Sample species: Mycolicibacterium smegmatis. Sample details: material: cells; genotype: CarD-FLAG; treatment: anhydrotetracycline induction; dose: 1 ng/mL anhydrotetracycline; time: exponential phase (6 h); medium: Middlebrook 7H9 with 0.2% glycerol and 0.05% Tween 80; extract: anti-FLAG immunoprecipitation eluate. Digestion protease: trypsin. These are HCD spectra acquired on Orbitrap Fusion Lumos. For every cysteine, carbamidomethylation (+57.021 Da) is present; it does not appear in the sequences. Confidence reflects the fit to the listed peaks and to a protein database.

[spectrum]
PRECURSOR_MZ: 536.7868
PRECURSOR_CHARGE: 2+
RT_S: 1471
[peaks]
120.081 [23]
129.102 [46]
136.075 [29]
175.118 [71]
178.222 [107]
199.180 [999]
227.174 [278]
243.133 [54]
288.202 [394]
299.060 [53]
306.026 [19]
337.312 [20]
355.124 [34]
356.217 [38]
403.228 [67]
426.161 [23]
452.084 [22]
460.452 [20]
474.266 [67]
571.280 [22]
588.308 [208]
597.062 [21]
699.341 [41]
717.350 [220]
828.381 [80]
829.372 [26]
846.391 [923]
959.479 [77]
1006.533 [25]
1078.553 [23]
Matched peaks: {"y1": 175.118, "a2": 199.180, "b2": 227.174, "internal IE": 243.133, "y2": 288.202, "b3": 356.217, "y3": 403.228, "y4": 474.266, "y5-NH3": 571.280, "y5": 588.308, "y6-H2O": 699.341, "y6": 717.350, "y7-H2O": 828.381, "y7-NH3": 829.372, "y7": 846.391, "y8": 959.479}
Peptide call: LIEENADLR - 99%
Calculated monoisotopic mass: 1071.5560 Da
Precursor mass error: +2.8 ppm
Protein match: Cell wall synthesis protein Wag31 (wag31, A0R006)
Organism: Mycolicibacterium smegmatis